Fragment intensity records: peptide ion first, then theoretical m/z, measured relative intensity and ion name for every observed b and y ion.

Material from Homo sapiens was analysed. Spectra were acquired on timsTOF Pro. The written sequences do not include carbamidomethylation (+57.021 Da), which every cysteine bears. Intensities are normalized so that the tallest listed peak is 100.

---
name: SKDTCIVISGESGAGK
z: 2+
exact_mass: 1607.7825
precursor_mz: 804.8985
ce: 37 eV
peak_mz: [1393.6627, 1278.6359, 1177.5881, 1017.5575, 1004.5081, 917.4761, 904.4734, 805.4050, 804.3920, 705.3236, 692.3210, 605.2889, 592.2396, 432.2089, 419.2249, 332.1928, 331.1612, 275.1714]
ab: [6, 7, 4, 22, 13, 19, 29, 100, 14, 22, 16, 13, 17, 4, 16, 3, 12, 7]
ion: ["y(14)", "y(13)", "y(12)", "y(11)", "b(9)", "b(8)", "y(10)", "y(9)", "b(7)", "b(6)", "y(8)", "y(7)", "b(5)", "b(4)", "y(5)", "y(4)", "b(3)", "y(3)"]

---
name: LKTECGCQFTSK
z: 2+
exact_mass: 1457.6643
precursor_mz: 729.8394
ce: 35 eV
peak_mz: [1312.5660, 1225.5341, 1217.4926, 1116.4448, 987.4023, 977.4179, 849.3593, 827.3716, 770.3502, 632.3073, 610.3195, 482.2609, 472.2766, 343.2340, 335.1925, 242.1863]
ab: [51, 66, 58, 27, 89, 49, 22, 69, 68, 100, 13, 87, 13, 56, 97, 37]
ion: ["b(11)", "b(10)", "y(10)", "y(9)", "y(8)", "b(8)", "b(7)", "y(7)", "y(6)", "b(5)", "y(5)", "y(4)", "b(4)", "b(3)", "y(3)", "b(2)"]

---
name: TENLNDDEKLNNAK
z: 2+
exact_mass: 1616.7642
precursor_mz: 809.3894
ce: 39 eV
peak_mz: [1471.6659, 1400.6288, 1387.6812, 1286.5859, 1273.6383, 1172.5430, 1160.5542, 1059.4589, 1046.5112, 931.4843, 931.3640, 816.4574, 802.3214, 687.4148, 687.2944, 572.2675, 559.3198, 458.2245, 446.2358, 345.1405, 332.1928, 231.0975, 218.1499]
ab: [2, 1, 11, 4, 15, 9, 50, 9, 39, 21, 10, 17, 14, 33, 14, 17, 52, 29, 43, 100, 22, 20, 11]
ion: ["b(13)", "b(12)", "y(12)", "b(11)", "y(11)", "b(10)", "y(10)", "b(9)", "y(9)", "y(8)", "b(8)", "y(7)", "b(7)", "y(6)", "b(6)", "b(5)", "y(5)", "b(4)", "y(4)", "b(3)", "y(3)", "b(2)", "y(2)"]

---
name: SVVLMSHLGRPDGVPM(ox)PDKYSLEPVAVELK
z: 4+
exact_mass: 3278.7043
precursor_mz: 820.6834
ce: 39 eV
peak_mz: [1375.7128, 1247.6882, 1100.5640, 1084.6249, 1017.0190, 997.5928, 994.5241, 952.9715, 916.4791, 895.4580, 884.5088, 867.4757, 846.9316, 794.4351, 755.4662, 754.3916, 724.8876, 688.3952, 675.3533, 658.4134, 617.3327, 559.3450, 540.8028, 530.3007, 488.3079, 399.2602, 389.2395, 286.1761, 260.1969]
ab: [29, 11, 35, 22, 24, 28, 20, 30, 28, 17, 42, 27, 5, 22, 100, 48, 33, 36, 44, 11, 15, 22, 25, 27, 13, 38, 17, 35, 24]
ion: ["y(25)²⁺", "y(11)", "y(20)²⁺", "y(10)", "b(19)²⁺", "y(9)", "y(18)²⁺", "b(18)²⁺", "y(16)²⁺", "b(17)²⁺", "y(8)", "b(8)", "b(16)²⁺", "y(14)²⁺", "y(7)", "b(7)", "b(14)²⁺", "y(12)²⁺", "b(13)²⁺", "y(6)", "b(6)", "y(5)", "b(10)²⁺", "b(5)", "y(4)", "b(4)", "y(3)", "b(3)", "y(2)"]

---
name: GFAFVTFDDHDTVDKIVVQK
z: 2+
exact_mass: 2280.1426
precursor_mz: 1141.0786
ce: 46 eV
peak_mz: [1567.6699, 1281.7162, 1252.5270, 1029.6302, 1000.4411, 829.5142, 770.3872, 714.4872, 623.3188, 586.3923, 522.2711, 473.3082, 374.2398, 276.1343, 275.1714]
ab: [47, 44, 27, 12, 31, 55, 31, 59, 36, 54, 27, 26, 100, 33, 54]
ion: ["b(14)", "y(11)", "b(11)", "y(9)", "b(9)", "y(7)", "b(7)", "y(6)", "b(6)", "y(5)", "b(5)", "y(4)", "y(3)", "b(3)", "y(2)"]

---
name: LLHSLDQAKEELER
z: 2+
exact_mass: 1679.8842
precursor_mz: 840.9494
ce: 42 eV
peak_mz: [1506.7799, 1317.6644, 1230.6324, 1117.5483, 1006.5680, 1002.5214, 878.4730, 874.4629, 803.4258, 679.3774, 675.3308, 564.3504, 546.2882, 451.2664, 417.2456, 364.2343]
ab: [41, 27, 18, 35, 25, 8, 9, 44, 33, 65, 25, 38, 48, 48, 41, 100]
ion: ["b(13)", "y(11)", "y(10)", "y(9)", "b(9)", "y(8)", "b(8)", "y(7)", "y(6)", "b(6)", "y(5)", "b(5)", "y(4)", "b(4)", "y(3)", "b(3)"]

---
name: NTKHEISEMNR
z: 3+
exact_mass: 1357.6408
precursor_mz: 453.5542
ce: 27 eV
peak_mz: [1015.4625, 878.4036, 749.3610, 723.3784, 636.2770, 622.8062, 610.2944, 572.2824, 549.2449, 508.2349, 481.2518, 420.2024, 405.7089, 362.1928, 289.1619]
ab: [13, 26, 25, 11, 100, 11, 17, 12, 41, 17, 15, 26, 16, 15, 6]
ion: ["y(8)", "y(7)", "y(6)", "b(6)", "y(5)", "y(10)²⁺", "b(5)", "y(9)²⁺", "y(4)", "y(8)²⁺", "b(4)", "y(3)", "b(7)²⁺", "b(6)²⁺", "y(2)"]

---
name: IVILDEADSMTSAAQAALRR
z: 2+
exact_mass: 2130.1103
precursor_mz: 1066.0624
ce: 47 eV
peak_mz: [956.4935, 943.5432, 869.4615, 754.4345, 714.4370, 444.3041]
ab: [71, 20, 47, 98, 92, 100]
ion: ["b(9)", "y(9)", "b(8)", "b(7)", "y(6)", "y(3)"]

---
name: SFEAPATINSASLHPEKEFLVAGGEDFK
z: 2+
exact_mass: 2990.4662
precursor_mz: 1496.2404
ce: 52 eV
peak_mz: [1176.5531, 822.3992, 817.4091, 723.3308, 652.2937, 435.1874, 294.1812]
ab: [13, 29, 59, 65, 57, 69, 100]
ion: ["b(12)", "y(8)", "b(8)", "y(7)", "y(6)", "b(4)", "y(2)"]

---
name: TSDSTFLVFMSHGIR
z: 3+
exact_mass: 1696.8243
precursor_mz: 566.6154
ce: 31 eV
peak_mz: [1307.6929, 1206.6453, 1059.5768, 946.4927, 847.4243, 755.3796, 700.3559, 697.8661, 639.2620, 603.8262, 569.3154, 530.2921, 482.2834, 473.7500, 424.2158, 391.1460, 350.6816, 345.2245, 304.1139]
ab: [18, 19, 16, 31, 64, 6, 58, 34, 6, 14, 100, 35, 10, 19, 23, 22, 22, 12, 24]
ion: ["y(11)", "y(10)", "y(9)", "y(8)", "y(7)", "y(13)²⁺", "y(6)", "y(12)²⁺", "b(6)", "y(10)²⁺", "y(5)", "y(9)²⁺", "y(4)", "y(8)²⁺", "y(7)²⁺", "b(4)", "y(6)²⁺", "y(3)", "b(3)"]

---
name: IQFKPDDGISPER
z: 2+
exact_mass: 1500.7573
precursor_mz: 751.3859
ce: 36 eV
peak_mz: [1260.6219, 1113.5535, 1101.5575, 1014.5255, 985.4585, 888.4058, 844.4199, 773.3788, 729.3930, 658.3519, 614.3661, 601.3304, 517.3133, 488.2463, 401.2143, 389.2183, 242.1499]
ab: [25, 33, 21, 6, 100, 27, 41, 32, 41, 42, 39, 8, 54, 17, 15, 35, 72]
ion: ["y(11)", "y(10)", "b(10)", "b(9)", "y(9)", "y(8)", "b(7)", "y(7)", "b(6)", "y(6)", "b(5)", "y(5)", "b(4)", "y(4)", "y(3)", "b(3)", "b(2)"]